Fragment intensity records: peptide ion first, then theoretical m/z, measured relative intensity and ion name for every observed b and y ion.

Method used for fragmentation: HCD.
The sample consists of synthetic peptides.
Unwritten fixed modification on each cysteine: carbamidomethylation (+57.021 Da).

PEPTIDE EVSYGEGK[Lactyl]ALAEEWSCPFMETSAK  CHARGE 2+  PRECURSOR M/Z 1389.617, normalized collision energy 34
1187.0061, 37.6% = b20++
1177.5735, 16.8% = b11+
910.4339, 100.0% = y8+
666.3127, 34.4% = y6+
535.2722, 28.6% = y5+
406.2296, 45.6% = y4+
316.1503, 13.9% = b3+
305.1819, 17.4% = y3+
218.1499, 14.2% = y2+
147.1128, 28.7% = y1+

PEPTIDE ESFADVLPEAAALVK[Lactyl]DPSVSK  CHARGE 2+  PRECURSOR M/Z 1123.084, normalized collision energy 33
1596.8843, 7.8% = y15+
1483.8003, 89.4% = y14+
1257.7048, 9.8% = y12+
1186.6677, 6.6% = y11+
1115.6306, 11.7% = y10+
1044.5935, 9.1% = y9+
931.5095, 19.2% = y8+
832.4411, 26.1% = y7+
762.3668, 6.8% = b7+
649.2828, 18.2% = b6+
632.3250, 19.5% = y6+
550.2144, 22.7% = b5+
517.2980, 100.0% = y5+
364.1503, 7.1% = b3+
234.1448, 7.1% = y2+
217.0819, 7.9% = b2+
147.1128, 12.0% = y1+

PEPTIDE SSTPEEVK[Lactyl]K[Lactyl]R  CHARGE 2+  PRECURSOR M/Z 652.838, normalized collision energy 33
1130.6052, 4.4% = y8+
1029.5575, 99.7% = y7+
932.5048, 38.6% = y6+
803.4622, 54.4% = y5+
730.3254, 0.3% = b7+
674.4196, 27.8% = y4+
631.2570, 0.2% = b6+
609.3223, 0.4% = y9++
575.3511, 26.7% = y3+
565.8062, 11.1% = y8++
515.2824, 100.0% = y7++
502.2144, 0.3% = b5+
466.7560, 0.8% = y6++
402.2347, 0.3% = y5++
375.2350, 10.3% = y2+
373.1718, 0.4% = b4+
276.1190, 0.8% = b3+
175.1190, 10.2% = y1+
175.0713, 3.6% = b2+

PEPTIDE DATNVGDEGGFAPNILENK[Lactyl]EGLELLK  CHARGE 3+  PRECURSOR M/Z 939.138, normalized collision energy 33
1752.9742, 4.2% = y15+
1681.9371, 38.3% = y14+
1584.8843, 8.9% = y13+
1470.8414, 16.9% = y12+
1458.6495, 4.7% = b15+
1357.7573, 88.1% = y11+
1345.5656, 4.2% = b14+
1244.6732, 100.0% = y10+
1134.4698, 27.2% = b12+
1115.6306, 69.6% = y9+
1063.4327, 14.7% = b11+
1001.5877, 40.8% = y8+
916.3643, 13.4% = b10+
859.3428, 6.0% = b9+
841.4722, 13.3% = y14++
802.3214, 7.2% = b8+
801.4716, 70.8% = y7+
673.2787, 6.7% = b7+
672.4291, 77.2% = y6+
615.4076, 9.5% = y5+
558.3190, 3.9% = y9++
558.2518, 6.9% = b6+
502.3235, 47.2% = y4+
501.2303, 63.5% = b5+
402.1619, 36.4% = b4+
373.2809, 34.1% = y3+
288.1190, 16.1% = b3+
260.1969, 44.3% = y2+
187.0713, 39.1% = b2+
147.1128, 44.2% = y1+

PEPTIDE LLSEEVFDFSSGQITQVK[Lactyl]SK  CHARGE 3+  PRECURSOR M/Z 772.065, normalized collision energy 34
1234.6637, 5.0% = y11+
1147.6317, 12.2% = y10+
1060.5997, 21.4% = y9+
1003.5782, 7.0% = y8+
933.4564, 19.4% = b8+
875.5197, 33.3% = y7+
762.4356, 100.0% = y6+
671.3610, 16.6% = b6+
661.3879, 22.6% = y5+
572.2926, 5.9% = b5+
533.3293, 40.3% = y4+
434.2609, 59.3% = y3+
314.2074, 13.0% = b3+
234.1448, 29.8% = y2+
227.1754, 23.4% = b2+
147.1128, 25.3% = y1+

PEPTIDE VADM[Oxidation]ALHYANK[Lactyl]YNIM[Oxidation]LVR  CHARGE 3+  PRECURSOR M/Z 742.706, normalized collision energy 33
1609.8156, 7.1% = y12+
1579.7209, 3.5% = b13+
1472.7566, 26.3% = y11+
1309.6932, 22.9% = y10+
1302.6147, 20.4% = b11+
1238.6561, 23.6% = y9+
1124.6133, 14.4% = y8+
1102.4987, 50.7% = b10+
1064.0217, 10.4% = y17++
1028.5032, 14.2% = y16++
988.4557, 26.3% = b9+
970.9897, 4.1% = y15++
924.4971, 77.0% = y7+
917.4186, 18.3% = b8+
897.4720, 6.1% = y14++
846.9061, 5.3% = b14++
805.4114, 20.4% = y12++
790.3641, 7.3% = b13++
761.4338, 100.0% = y6+
754.3552, 42.6% = b7+
651.8110, 41.8% = b11++
647.3909, 47.5% = y5+
617.2963, 7.5% = b6+
562.8102, 3.6% = y8++
534.3068, 52.6% = y4+
504.2122, 7.2% = b5+
433.1751, 3.9% = b4+
387.2714, 29.6% = y3+
377.6812, 5.4% = b7++
324.1991, 4.6% = y5++
286.1397, 20.4% = b3+
274.1874, 19.6% = y2+
175.1190, 51.4% = y1+
171.1128, 44.6% = b2+

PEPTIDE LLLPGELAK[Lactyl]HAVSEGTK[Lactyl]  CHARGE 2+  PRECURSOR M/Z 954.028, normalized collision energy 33
1680.8802, 2.8% = y15+
1567.7963, 51.5% = y14+
1470.7434, 11.8% = y13+
1413.7220, 2.4% = y12+
1284.6794, 14.3% = y11+
1171.5953, 22.1% = y10+
1100.5582, 17.9% = y9+
900.4421, 37.2% = y8+
840.9438, 13.8% = y15++
784.4017, 100.0% = y14++
763.3832, 22.5% = y7+
735.8754, 7.9% = y13++
707.3646, 3.0% = y12++
692.3461, 8.4% = y6+
642.8433, 4.7% = y11++
623.3763, 2.7% = b6+
593.2777, 12.1% = y5+
550.7828, 2.5% = y9++
377.2031, 6.8% = y3+
340.2595, 4.3% = b3+
227.1754, 75.5% = b2+
110.0706, 7.5% = immonium H

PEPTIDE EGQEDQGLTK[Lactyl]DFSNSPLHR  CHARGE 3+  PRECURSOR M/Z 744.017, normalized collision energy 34
1543.7864, 7.3% = y13+
1486.7649, 3.6% = y12+
1373.6808, 39.3% = y11+
1272.6332, 33.3% = y10+
1072.5171, 100.0% = y9+
1022.4902, 2.2% = y17++
957.4901, 73.8% = y8+
893.9396, 8.9% = y15++
857.3635, 3.8% = b8+
836.4261, 4.6% = y14++
810.4217, 82.2% = y7+
772.3968, 21.1% = y13++
743.8860, 10.2% = y12++
723.3896, 41.5% = y6+
687.3441, 26.2% = y11++
636.8202, 19.3% = y10++
609.3467, 37.3% = y5+
559.1995, 2.3% = b5+
536.7621, 7.8% = y9++
522.3147, 70.8% = y4+
479.2487, 8.8% = y8++
444.1725, 2.3% = b4+
425.2619, 7.7% = y3+
405.7145, 5.1% = y7++
315.1299, 14.6% = b3+
312.1779, 29.7% = y2+
305.1770, 3.5% = y5++
261.6610, 7.5% = y4++
187.0713, 5.5% = b2+
175.1190, 51.7% = y1+

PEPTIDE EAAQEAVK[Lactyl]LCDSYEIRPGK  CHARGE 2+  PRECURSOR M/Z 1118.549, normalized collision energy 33
1064.5371, 40.6% = y9+
949.5101, 100.0% = y8+
699.3308, 32.6% = b7+
600.2624, 57.4% = b6+
570.3722, 58.2% = y5+
529.2253, 37.6% = b5+
457.2881, 52.0% = y4+
400.1827, 54.7% = b4+
301.1870, 32.3% = y3+
272.1241, 29.0% = b3+
201.0870, 55.0% = b2+
147.1128, 17.8% = y1+

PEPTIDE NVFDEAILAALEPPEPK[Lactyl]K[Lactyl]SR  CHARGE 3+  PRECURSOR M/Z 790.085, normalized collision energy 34
1466.7849, 1.4% = y12+
1395.7478, 1.8% = y11+
1324.7107, 3.5% = y10+
1211.6266, 7.9% = y9+
1082.5841, 100.0% = y8+
1044.5360, 4.5% = b10+
985.5313, 22.7% = y7+
973.4989, 6.3% = b9+
902.4618, 5.8% = b8+
888.4785, 5.4% = y6+
790.4381, 7.6% = y13++
789.3777, 11.4% = b7+
759.4359, 32.5% = y5+
676.2937, 8.5% = b6+
662.3832, 2.4% = y4+
605.2566, 3.0% = b5+
541.7957, 91.3% = y8++
493.2693, 10.1% = y7++
476.2140, 2.3% = b4+
462.2671, 1.8% = y3+
380.2216, 9.3% = y5++
361.1870, 4.5% = b3+
262.1510, 2.2% = y2+
214.1186, 11.2% = b2+
175.1190, 9.0% = y1+

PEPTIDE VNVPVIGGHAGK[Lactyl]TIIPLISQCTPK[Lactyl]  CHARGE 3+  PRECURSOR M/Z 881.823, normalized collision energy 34
1528.8846, 3.0% = b15+
1415.8005, 2.3% = b14+
1302.7164, 2.7% = b13+
1213.1672, 2.0% = b23++
1201.6688, 2.0% = b12+
1114.1171, 7.4% = b21++
410.2398, 2.4% = b4+
313.1870, 14.0% = b3+
214.1186, 100.0% = b2+
110.0706, 5.3% = y1++